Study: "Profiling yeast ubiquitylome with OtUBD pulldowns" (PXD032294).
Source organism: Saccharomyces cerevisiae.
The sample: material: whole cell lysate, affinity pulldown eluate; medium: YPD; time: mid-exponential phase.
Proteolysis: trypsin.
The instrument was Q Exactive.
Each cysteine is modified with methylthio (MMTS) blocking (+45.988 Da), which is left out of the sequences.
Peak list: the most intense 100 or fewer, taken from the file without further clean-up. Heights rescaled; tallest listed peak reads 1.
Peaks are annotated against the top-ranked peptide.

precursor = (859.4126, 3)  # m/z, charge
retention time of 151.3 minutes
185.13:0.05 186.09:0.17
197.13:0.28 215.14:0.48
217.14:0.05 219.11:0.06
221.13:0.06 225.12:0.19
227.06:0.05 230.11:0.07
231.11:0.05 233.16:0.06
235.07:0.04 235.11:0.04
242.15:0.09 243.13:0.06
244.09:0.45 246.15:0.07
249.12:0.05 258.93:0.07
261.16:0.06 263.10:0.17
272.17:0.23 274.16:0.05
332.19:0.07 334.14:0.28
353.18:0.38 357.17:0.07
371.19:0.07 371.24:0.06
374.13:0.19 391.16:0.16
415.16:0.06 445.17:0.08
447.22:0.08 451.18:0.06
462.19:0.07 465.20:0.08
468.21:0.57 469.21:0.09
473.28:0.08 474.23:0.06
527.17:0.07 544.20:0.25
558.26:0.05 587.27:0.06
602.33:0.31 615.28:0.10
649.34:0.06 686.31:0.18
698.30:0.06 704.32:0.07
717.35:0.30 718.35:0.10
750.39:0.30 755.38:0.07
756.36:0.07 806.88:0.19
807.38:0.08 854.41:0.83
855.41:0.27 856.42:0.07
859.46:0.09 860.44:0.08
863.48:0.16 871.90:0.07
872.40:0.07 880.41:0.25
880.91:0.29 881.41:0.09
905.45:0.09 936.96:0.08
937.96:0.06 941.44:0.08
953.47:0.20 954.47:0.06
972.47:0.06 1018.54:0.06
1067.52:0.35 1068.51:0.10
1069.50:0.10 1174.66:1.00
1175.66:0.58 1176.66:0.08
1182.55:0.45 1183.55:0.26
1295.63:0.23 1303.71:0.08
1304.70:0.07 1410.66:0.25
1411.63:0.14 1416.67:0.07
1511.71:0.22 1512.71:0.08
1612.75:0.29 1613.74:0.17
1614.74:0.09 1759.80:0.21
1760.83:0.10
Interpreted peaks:
246.15: y2 +AR
473.28: y4 +NI
602.33: y5 +E
717.35: y6 +D
854.41: y7 +H
953.47: y8 +V
1067.52: y9 +N
1182.55: y10 +D
1295.63: y11 +L
1410.66: y12 +D
1511.71: y13 +T
756.36: y13²⁺
1612.75: y14 +T
806.88: y14²⁺
1759.80: y15 +F
880.41: y15²⁺
936.96: y16²⁺ +I
972.47: y17²⁺ +A
243.13: b2 +EL
371.19: b3 +Q
704.32: b6 +DFA
871.90: y15-NH3²⁺
225.12: b2-H2O
353.18: b3-H2O
468.21: b4-H2O
615.28: b5-H2O
686.31: b6-H2O
215.14: a2
185.13: int AI
219.11: int FA
221.13: int FT-CO
231.11: int FT-H2O
233.16: int IF-CO
235.11: int DF-CO
242.15: int LQ
244.09: int QD
249.12: int FT
261.16: int IF
263.10: int DF
332.19: int FAI
334.14: int DFA
357.17: int LQD
391.16: int QDF
447.22: int DFAI
462.19: int QDFA
465.20: int FTTD
469.21: b4-H2O 13C
807.38: y14²⁺ 13C
855.41: y7 13C
856.42: y7 13C2
872.40: y15-NH3²⁺ 13C
880.91: y15²⁺ 13C
881.41: y15²⁺ 13C2
954.47: y8 13C
1183.55: y10 13C
1512.71: y13 13C
Hits:
* ELQDFAIFTTDLDNVHDENIAR (99%)
Mods: none | Formula: C112H170N30O40 | Calculated mass: 2575.2191 Da | Precursor error: -1.2 ppm | Share of listed intensity explained: 63% | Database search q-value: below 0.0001 | From protein: Uncharacterized peptidase YFR006W (YFR006W, P43590) | Residues whose order the peaks leave open: E1-L2, D4-F5, N19-I20, A21-R22